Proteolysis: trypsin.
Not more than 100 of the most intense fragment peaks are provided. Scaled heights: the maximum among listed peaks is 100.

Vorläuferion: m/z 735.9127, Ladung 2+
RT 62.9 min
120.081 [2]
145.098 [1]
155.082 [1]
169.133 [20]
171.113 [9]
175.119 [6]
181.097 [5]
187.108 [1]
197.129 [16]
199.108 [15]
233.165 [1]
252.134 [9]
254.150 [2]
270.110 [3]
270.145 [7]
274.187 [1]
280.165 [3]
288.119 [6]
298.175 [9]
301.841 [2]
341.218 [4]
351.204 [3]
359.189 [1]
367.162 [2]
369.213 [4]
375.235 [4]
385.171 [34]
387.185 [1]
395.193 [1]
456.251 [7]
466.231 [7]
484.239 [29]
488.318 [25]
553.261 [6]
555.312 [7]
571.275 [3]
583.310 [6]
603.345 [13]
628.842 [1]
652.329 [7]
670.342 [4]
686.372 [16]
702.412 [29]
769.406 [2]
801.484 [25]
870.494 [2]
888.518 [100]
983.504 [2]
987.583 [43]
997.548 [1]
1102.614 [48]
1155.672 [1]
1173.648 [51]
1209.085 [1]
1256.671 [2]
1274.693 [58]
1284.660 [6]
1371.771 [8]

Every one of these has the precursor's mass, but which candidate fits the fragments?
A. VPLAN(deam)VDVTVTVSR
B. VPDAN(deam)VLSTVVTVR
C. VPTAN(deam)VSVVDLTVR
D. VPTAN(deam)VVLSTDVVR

Chosen: C (VPTAN(deam)VSVVDLTVR).

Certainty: 0.99
Peak identities: 169.133 a2 | 171.113 internal PT-CO | 175.119 y1 | 181.097 internal PT-H2O | 187.108 internal VS | 197.129 b2 | 199.108 internal PT | 252.134 internal PTA-H2O | 270.110 internal TAN(deam)-H2O | 270.145 internal PTA | 274.187 y2 | 280.165 b3-H2O | 288.119 internal TAN(deam) | 298.175 b3 | 341.218 a4 | 351.204 b4-H2O | 369.213 b4 | 375.235 y3 | 385.171 internal PTAN(deam) | 387.185 internal TAN(deam)V | 466.231 b5-H2O | 484.239 b5 | 488.318 y4 | 555.312 a6 | 571.275 internal PTAN(deam)VS | 583.310 b6 | 603.345 y5 | 628.842 y12-H2O 2+ | 652.329 b7-H2O | 670.342 b7 | 686.372 y13 2+ | 702.412 y6 | 769.406 b8 | 801.484 y7 | 870.494 y8-H2O | 888.518 y8 | 983.504 b10 | 987.583 y9 | 1102.614 y10 | 1173.648 y11 | 1256.671 y12-H2O | 1274.693 y12